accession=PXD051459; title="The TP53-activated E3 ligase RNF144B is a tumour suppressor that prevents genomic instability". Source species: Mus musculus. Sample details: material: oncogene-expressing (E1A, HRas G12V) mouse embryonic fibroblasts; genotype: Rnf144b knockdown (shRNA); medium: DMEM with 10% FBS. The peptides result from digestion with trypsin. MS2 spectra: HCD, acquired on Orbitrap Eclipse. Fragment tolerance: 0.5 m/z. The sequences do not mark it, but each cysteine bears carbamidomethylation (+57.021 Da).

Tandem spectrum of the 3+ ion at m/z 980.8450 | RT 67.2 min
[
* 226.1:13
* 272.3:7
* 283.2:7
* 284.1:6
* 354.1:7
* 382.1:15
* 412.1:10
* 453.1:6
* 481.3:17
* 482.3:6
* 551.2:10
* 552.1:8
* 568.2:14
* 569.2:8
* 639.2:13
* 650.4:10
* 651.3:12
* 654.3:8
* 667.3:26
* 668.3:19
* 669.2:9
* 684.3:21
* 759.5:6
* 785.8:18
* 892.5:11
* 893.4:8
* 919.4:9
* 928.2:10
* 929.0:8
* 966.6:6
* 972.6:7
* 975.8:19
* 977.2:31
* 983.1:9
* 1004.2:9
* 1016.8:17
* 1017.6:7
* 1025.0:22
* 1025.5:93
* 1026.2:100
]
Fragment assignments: y2 +PR = 272.3, y5 +PER = 654.3, y17++ = 928.2, y19++ +PP = 1025.5, b3 +WPQ = 412.1, b5 +GV = 568.2, b6 +V = 667.3, b8 +PQ = 892.5, b5-NH3 = 551.2, b6-NH3 = 650.4, y18+++ or y11++ = 651.3, y14++ or y22-H2O+++ = 785.8, b8 isotope = 893.4
Candidate: WPQGVVPQPPPSTPATTEITTTPERPR
Match confidence: 90%
Chemical formula: C131H206N36O41
Theoretical neutral mass: 2939.5141 Da
Mass error: -0.3 ppm
Cleavages seen: 7 of 26
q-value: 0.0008
Species: Mus musculus
Neutral mass: 2939.513 Da
Stretches of unproven order: W1-Q3, G4-V5, P7-Q8, P11-T22, P23-R25, P26-R27